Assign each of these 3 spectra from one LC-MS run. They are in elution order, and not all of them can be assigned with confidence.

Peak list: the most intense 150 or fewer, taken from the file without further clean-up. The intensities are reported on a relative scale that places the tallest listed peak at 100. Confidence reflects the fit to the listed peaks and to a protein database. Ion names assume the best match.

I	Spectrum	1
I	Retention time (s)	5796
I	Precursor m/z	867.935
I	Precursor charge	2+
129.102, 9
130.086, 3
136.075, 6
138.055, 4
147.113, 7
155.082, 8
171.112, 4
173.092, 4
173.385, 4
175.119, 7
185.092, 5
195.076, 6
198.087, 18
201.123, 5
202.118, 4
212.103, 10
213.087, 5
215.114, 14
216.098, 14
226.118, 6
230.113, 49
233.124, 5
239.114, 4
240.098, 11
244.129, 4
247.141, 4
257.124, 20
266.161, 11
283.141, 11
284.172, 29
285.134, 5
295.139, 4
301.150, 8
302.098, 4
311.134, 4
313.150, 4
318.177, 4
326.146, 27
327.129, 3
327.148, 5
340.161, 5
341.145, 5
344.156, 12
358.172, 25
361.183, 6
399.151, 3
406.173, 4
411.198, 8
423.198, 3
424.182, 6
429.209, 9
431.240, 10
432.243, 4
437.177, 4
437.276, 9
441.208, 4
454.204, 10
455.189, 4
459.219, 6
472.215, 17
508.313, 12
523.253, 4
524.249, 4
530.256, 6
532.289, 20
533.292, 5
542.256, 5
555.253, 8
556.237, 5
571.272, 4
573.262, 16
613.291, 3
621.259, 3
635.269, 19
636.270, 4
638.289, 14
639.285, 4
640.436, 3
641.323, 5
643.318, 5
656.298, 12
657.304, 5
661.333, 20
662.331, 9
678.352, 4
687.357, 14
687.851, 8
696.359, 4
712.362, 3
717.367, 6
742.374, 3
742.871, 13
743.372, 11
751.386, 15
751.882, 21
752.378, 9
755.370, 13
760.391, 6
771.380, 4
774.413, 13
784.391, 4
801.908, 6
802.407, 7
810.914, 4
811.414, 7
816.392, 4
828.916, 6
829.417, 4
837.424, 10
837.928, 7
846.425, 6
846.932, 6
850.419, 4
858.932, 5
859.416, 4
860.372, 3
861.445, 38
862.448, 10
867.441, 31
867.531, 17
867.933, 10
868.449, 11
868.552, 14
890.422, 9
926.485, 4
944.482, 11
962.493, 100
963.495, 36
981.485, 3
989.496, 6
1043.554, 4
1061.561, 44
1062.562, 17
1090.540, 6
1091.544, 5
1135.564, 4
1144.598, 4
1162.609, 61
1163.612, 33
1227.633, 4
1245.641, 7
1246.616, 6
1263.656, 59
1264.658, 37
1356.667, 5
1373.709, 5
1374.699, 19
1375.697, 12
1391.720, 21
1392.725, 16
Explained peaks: 147.113 (y1), 284.172 (y2), 431.240 (y3), 532.289 (y4), 661.333 (y5), 774.413 (y6), 861.445 (y7), 962.493 (y8), 1061.561 (y9), 1162.609 (y10), 1263.656 (y11), 1391.720 (y12), 696.359 (y12++), 760.391 (y13++), 810.914 (y14++), 216.098 (b2), 344.156 (b3), 472.215 (b4), 573.262 (b5), 129.102 (y1-H2O), 130.086 (y1-NH3), 266.161 (y2-H2O), 643.318 (y5-H2O), 944.482 (y8-H2O), 1043.554 (y9-H2O), 1144.598 (y10-H2O), 1245.641 (y11-H2O), 1373.709 (y12-H2O), 1374.699 (y12-NH3), 687.357 (y12-H2O++), 751.386 (y13-H2O++), 751.882 (y13-NH3++), 801.908 (y14-H2O++), 802.407 (y14-NH3++), 198.087 (b2-H2O), 326.146 (b3-H2O), 327.129 (b3-NH3), 454.204 (b4-H2O), 455.189 (b4-NH3), 555.253 (b5-H2O), 556.237 (b5-NH3), 656.298 (b6-H2O), 755.370 (b7-H2O), 858.932 (parent-H2O++), 859.416 (parent-NH3++), 867.933 (parent++), 201.123 (TV internal), 202.118 (TQ-CO internal), 212.103 (TQ-H2O internal), 230.113 (TQ internal), 257.124 (QQ internal), 285.134 (FH internal), 340.161 (TQQ-H2O internal), 358.172 (TQQ internal), 459.219 (TQQT internal), 327.148 (b3-H2O isotope), 432.243 (y3 isotope), 533.292 (y4 isotope), 657.304 (b6-H2O isotope), 662.331 (y5 isotope), 752.378 (y13-NH3++ isotope), 811.414 (y14++ isotope), 862.448 (y7 isotope), 963.495 (y8 isotope), 1062.562 (y9 isotope), 1163.612 (y10 isotope), 1264.658 (y11 isotope), 1375.697 (y12-NH3 isotope), 1392.725 (y12 isotope)
Potential peptides:
#1 [Carbamyl]-ATQQTTVTSIETFHK (confidence 85%)
#2 anything else (confidence 15%)
Bonds covered: 14 of 14 | Residues the ladder does not order: none

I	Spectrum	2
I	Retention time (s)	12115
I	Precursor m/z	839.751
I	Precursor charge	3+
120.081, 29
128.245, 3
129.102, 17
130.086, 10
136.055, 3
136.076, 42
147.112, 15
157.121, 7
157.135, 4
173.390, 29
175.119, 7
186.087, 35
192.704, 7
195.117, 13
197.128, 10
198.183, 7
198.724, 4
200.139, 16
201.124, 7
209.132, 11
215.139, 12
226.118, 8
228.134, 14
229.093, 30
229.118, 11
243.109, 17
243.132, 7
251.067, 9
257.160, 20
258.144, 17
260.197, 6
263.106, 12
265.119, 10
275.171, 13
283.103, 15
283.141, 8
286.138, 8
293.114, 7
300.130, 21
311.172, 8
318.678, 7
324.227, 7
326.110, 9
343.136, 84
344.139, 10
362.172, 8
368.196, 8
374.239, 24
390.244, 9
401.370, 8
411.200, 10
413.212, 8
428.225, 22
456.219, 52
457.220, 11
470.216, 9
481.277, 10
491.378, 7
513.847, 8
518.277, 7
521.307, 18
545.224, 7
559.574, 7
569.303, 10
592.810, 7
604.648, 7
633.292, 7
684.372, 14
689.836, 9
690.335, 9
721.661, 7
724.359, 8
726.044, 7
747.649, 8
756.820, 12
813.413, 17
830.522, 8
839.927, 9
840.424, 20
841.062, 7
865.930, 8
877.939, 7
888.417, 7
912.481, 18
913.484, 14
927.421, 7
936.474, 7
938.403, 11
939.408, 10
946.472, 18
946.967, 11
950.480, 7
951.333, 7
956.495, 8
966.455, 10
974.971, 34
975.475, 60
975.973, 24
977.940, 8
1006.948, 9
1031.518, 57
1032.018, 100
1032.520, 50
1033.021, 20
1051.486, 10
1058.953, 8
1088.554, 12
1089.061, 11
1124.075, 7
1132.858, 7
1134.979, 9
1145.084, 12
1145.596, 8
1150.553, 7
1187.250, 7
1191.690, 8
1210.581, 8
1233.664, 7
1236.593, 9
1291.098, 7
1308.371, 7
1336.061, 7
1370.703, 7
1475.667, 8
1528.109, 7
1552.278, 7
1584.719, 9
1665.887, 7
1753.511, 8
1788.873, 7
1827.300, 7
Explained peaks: 147.112 (y1), 275.171 (y2), 374.239 (y3), 521.307 (y4), 684.372 (y5), 813.413 (y6), 912.481 (y7), 946.472 (y15++), 974.971 (y16++), 1031.518 (y17++), 1145.084 (y19++), 229.093 (b2), 343.136 (b3), 456.219 (b4), 569.303 (b5), 129.102 (y1-H2O), 130.086 (y1-NH3), 257.160 (y2-H2O), 258.144 (y2-NH3), 966.455 (y16-NH3++), 326.110 (b3-NH3), 428.225 (a4), 120.081 (imm. F), 136.076 (imm. Y), 344.139 (b3 isotope), 457.220 (b4 isotope), 913.484 (y7 isotope), 946.967 (y15++ isotope), 975.475 (y16++ isotope), 975.973 (y16++ 2nd isotope), 1032.018 (y17++ isotope), 1032.520 (y17++ 2nd isotope), 1033.021 (y17++ 3rd isotope), 1145.596 (y19++ isotope)
Potential peptides:
#1 [Carbamyl]-GQNILGYRPYADDVVEYFVQK (confidence 90%)
Bonds covered: 12 of 20 | Residues the ladder does not order: G1-Q2, Y7-V14

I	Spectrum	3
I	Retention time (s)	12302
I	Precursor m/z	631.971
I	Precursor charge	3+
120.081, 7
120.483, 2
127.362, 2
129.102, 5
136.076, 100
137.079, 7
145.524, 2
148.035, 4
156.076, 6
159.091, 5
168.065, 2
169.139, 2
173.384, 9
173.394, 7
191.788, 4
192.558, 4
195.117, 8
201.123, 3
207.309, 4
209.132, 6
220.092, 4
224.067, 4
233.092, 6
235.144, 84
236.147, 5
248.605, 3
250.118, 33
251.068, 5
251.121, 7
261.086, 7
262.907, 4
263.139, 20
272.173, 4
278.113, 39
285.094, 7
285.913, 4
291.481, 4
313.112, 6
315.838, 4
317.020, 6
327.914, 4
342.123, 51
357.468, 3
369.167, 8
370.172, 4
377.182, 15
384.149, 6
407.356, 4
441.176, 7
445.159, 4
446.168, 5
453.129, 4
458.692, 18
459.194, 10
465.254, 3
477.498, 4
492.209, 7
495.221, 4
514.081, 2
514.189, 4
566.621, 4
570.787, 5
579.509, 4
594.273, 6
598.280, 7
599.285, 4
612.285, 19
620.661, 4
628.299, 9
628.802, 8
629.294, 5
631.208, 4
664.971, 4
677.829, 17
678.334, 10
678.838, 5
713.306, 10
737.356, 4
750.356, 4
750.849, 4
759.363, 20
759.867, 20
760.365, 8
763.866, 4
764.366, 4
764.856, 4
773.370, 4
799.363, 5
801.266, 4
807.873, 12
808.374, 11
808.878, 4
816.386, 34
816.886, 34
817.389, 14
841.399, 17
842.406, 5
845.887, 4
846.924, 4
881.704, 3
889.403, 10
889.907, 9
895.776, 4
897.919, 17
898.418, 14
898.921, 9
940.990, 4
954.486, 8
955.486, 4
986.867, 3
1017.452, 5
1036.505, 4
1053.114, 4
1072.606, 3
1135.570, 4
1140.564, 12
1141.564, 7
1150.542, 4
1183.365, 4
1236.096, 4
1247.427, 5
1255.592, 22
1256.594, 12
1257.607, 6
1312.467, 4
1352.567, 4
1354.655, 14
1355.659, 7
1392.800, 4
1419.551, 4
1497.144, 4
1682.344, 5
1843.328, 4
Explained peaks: no assignments
Potential peptides: unidentified

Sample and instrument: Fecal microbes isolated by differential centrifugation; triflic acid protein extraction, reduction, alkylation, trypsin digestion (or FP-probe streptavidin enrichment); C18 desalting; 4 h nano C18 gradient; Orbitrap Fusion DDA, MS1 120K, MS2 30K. Cleavage enzyme: trypsin. Fragmentation by HCD; spectra measured on Orbitrap Fusion.